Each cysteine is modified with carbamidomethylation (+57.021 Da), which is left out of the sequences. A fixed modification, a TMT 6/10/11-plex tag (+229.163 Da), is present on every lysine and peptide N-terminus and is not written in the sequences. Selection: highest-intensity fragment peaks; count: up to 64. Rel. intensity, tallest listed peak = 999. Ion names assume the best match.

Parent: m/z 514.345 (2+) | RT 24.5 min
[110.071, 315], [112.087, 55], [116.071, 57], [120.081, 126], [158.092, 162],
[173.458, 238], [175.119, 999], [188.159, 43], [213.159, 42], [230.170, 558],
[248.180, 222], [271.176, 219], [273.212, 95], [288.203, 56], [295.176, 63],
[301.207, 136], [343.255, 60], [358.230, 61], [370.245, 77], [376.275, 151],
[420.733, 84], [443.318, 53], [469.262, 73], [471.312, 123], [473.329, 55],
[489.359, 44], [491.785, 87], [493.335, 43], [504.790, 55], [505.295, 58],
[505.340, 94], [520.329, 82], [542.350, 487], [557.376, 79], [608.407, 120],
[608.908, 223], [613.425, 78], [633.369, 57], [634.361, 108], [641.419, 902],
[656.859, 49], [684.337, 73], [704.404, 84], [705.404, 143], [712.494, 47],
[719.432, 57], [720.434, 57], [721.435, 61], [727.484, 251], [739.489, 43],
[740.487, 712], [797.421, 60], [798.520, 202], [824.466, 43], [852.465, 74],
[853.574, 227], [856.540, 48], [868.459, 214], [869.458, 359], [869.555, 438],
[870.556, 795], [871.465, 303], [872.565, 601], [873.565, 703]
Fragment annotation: 112.09 (immonium R-NH3), 158.09 (y1-NH3), 175.12 (y1), 230.17 (intact tag), 271.18 (y2-NH3), 273.21 (a1), 288.20 (y2), 301.21 (b1), 358.23 (b2), 370.25 (y3-NH3), 443.32 (a3), 471.31 (b3), 505.34 (p-H2O++), 542.35 (b4), 557.38 (y5), 613.43 (a5), 641.42 (b5), 712.49 (a6), 727.48 (y7), 740.49 (b6), 853.57 (b7)
Best candidate: AGLAVVLR
Confidence: confident
Close rivals: nothing close
Calculated mass: 1026.6753 Da; Bonds covered: 7 of 7; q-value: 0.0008; Protein: Glutathione S-transferase C-terminal domain-containing protein (GSTCD, Q8NEC7); Taxon: Homo sapiens; Observed mass: 1026.675 Da; Stretches of unproven order: none

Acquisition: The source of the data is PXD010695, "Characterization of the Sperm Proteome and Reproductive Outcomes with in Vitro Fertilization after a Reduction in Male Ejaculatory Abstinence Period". Source organism: Homo sapiens. Sample conditions: material: sperm from semen; clinical group: normal. enzyme=trypsin. Spectra were acquired by HCD fragmentation; the instrument was Orbitrap Fusion.